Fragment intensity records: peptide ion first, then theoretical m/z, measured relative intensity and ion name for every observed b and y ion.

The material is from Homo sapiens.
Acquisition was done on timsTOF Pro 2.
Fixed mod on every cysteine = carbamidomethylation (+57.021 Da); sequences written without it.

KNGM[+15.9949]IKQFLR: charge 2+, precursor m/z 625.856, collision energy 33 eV
* 300.167 -> 974 <b3>
* 435.271 -> 421 <y3>
* 563.330 -> 684 <y4>
* 688.381 -> 132 <b6>
* 951.544 -> 1000 <y7>
* 1122.609 -> 171 <y9>

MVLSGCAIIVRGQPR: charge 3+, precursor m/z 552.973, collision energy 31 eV
* 344.200 -> 406 <b3>
* 505.317 -> 308 <y9++>
* 585.332 -> 593 <y10++>
* 613.843 -> 374 <y11++>
* 657.359 -> 703 <y12++>
* 712.421 -> 330 <y6>
* 713.901 -> 1000 <y13++>
* 763.435 -> 143 <y14++>

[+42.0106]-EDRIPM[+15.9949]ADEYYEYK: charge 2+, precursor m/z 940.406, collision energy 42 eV
* 443.188 -> 1000 <b3>
* 556.273 -> 181 <b4>
* 765.345 -> 233 <y5>
* 800.361 -> 561 <b6>
* 1324.540 -> 181 <y10>
* 1437.624 -> 86 <y11>

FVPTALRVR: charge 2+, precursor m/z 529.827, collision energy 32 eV
* 247.144 -> 256 <b2>
* 274.187 -> 190 <y2>
* 543.373 -> 636 <y4>
* 614.410 -> 703 <y5>
* 715.457 -> 421 <y6>
* 785.467 -> 314 <b7>
* 812.510 -> 1000 <y7>
* 911.578 -> 405 <y8>

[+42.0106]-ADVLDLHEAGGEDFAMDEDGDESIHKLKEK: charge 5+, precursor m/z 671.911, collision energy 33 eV
* 328.150 -> 226 <b3>
* 404.250 -> 509 <y3>
* 441.234 -> 632 <b4>
* 491.806 -> 425 <y8++>
* 517.334 -> 226 <y4>
* 556.327 -> 217 <y9++>
* 642.351 -> 1000 <y11++>
* 699.865 -> 670 <y12++>
* 764.386 -> 727 <y13++>
* 782.488 -> 226 <y6>
* 806.404 -> 104 <b7>
* 821.900 -> 264 <y14++>
* 887.420 -> 358 <y15++>
* 895.572 -> 358 <y7>
* 922.938 -> 94 <y16++>
* 982.604 -> 434 <y8>
* 1111.647 -> 292 <y9>
* 1175.529 -> 198 <y21++>
* 1249.570 -> 104 <b12>
* 1283.695 -> 198 <y11>
* 1398.722 -> 377 <y12>
* 1514.696 -> 198 <y27++>

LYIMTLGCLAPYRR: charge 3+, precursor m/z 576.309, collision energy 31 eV
* 277.155 -> 458 <b2>
* 388.232 -> 615 <y6++>
* 390.239 -> 240 <b3>
* 468.248 -> 896 <y7++>
* 494.283 -> 115 <y3>
* 496.758 -> 354 <y8++>
* 553.300 -> 250 <y9++>
* 603.824 -> 823 <y10++>
* 662.373 -> 510 <y5>
* 669.344 -> 1000 <y11++>
* 725.887 -> 500 <y12++>
* 775.457 -> 635 <y6>
* 807.418 -> 281 <y13++>
* 1105.594 -> 417 <y9>
* 1206.641 -> 417 <y10>

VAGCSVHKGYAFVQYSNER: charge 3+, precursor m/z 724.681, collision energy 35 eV
* 304.162 -> 84 <y2>
* 398.683 -> 473 <y6++>
* 418.204 -> 481 <y3>
* 448.217 -> 76 <y7++>
* 448.724 -> 298 <b9++>
* 505.237 -> 573 <y4>
* 521.751 -> 305 <y8++>
* 530.256 -> 328 <b10++>
* 565.774 -> 282 <b11++>
* 574.265 -> 107 <b6>
* 639.308 -> 351 <b12++>
* 668.300 -> 588 <y5>
* 688.843 -> 221 <b13++>
* 711.324 -> 336 <b7>
* 752.872 -> 282 <b14++>
* 796.358 -> 1000 <y6>
* 799.889 -> 397 <y13++>
* 839.419 -> 359 <b8>
* 892.939 -> 389 <y15++>
* 895.427 -> 634 <y7>
* 896.441 -> 153 <b9>
* 972.955 -> 710 <y16++>
* 999.462 -> 92 <b18++>
* 1001.465 -> 786 <y17++>
* 1036.984 -> 305 <y18++>
* 1042.495 -> 427 <y8>
* 1059.504 -> 84 <b10>
* 1113.532 -> 76 <y9>
* 1130.541 -> 84 <b11>
* 1276.596 -> 290 <y10>
* 1277.609 -> 76 <b12>
* 1333.617 -> 84 <y11>
* 1376.678 -> 99 <b13>

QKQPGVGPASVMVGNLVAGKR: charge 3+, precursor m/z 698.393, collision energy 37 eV
* 348.195 -> 712 <b7++>
* 615.853 -> 591 <y12++>
* 643.425 -> 667 <y6>
* 651.372 -> 151 <y13++>
* 699.898 -> 1000 <y14++>
* 757.468 -> 151 <y7>
* 814.489 -> 530 <y8>
* 863.473 -> 394 <b9>
* 913.558 -> 151 <y9>
* 1044.598 -> 636 <y10>

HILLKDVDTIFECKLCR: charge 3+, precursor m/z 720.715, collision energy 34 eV
* 251.150 -> 577 <b2>
* 335.150 -> 260 <y2>
* 364.234 -> 195 <b3>
* 410.258 -> 252 <b7++>
* 433.205 -> 1000 <y6++>
* 448.234 -> 98 <y3>
* 467.771 -> 382 <b8++>
* 477.318 -> 260 <b4>
* 506.739 -> 577 <y7++>
* 518.295 -> 203 <b9++>
* 563.281 -> 683 <y8++>
* 574.837 -> 463 <b10++>
* 576.329 -> 317 <y4>
* 605.413 -> 163 <b5>
* 613.805 -> 244 <y9++>
* 648.372 -> 610 <b11++>
* 720.440 -> 203 <b6>
* 736.359 -> 585 <y5>
* 778.366 -> 98 <y12++>
* 842.413 -> 293 <y13++>
* 865.402 -> 285 <y6>
* 898.955 -> 480 <y14++>
* 955.497 -> 463 <y15++>
* 1012.470 -> 350 <y7>
* 1035.583 -> 163 <b9>
* 1125.554 -> 366 <y8>
* 1148.667 -> 81 <b10>
* 1226.602 -> 325 <y9>
* 1341.629 -> 81 <y10>
* 1424.778 -> 236 <b12>

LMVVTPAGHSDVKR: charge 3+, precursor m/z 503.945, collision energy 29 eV
* 303.214 -> 442 <y2>
* 399.714 -> 478 <y7++>
* 402.282 -> 301 <y3>
* 483.759 -> 469 <y9++>
* 534.283 -> 1000 <y10++>
* 583.817 -> 726 <y11++>
* 604.341 -> 212 <y5>
* 798.422 -> 496 <y7>
* 869.459 -> 407 <y8>
* 966.512 -> 97 <y9>
* 1067.559 -> 89 <y10>